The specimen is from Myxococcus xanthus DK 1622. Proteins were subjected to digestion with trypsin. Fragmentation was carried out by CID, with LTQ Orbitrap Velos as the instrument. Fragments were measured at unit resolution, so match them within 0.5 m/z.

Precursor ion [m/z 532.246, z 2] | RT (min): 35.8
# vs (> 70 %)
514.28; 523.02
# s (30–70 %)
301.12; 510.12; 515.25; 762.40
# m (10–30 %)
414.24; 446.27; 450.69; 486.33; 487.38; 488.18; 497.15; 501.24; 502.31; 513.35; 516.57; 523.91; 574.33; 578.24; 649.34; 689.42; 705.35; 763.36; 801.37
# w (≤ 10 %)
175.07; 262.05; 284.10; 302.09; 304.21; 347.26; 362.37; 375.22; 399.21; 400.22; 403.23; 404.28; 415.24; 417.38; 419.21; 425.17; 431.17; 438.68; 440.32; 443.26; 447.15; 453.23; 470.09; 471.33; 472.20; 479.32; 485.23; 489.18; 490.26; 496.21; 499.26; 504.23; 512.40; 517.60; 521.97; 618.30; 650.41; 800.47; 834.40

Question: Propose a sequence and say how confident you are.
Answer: ASAEMQAEAR
Estimated probability: 99%

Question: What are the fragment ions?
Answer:
175.07: y1
375.22: y3
446.27: y4
453.23: y8^2
472.20: b5-H2O
490.26: b5
523.02: prec-H2O^2
574.33: y5
618.30: b6
689.42: b7
705.35: y6
800.47: b8-H2O
801.37: b8-NH3
834.40: y7

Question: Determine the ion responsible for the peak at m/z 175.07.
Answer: That peak, m/z 175.07, is y1: the last residue (R), charge 1+.

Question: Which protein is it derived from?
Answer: Outer membrane efflux protein (MXAN_7436, Q1CVN2), residues 340 to 349.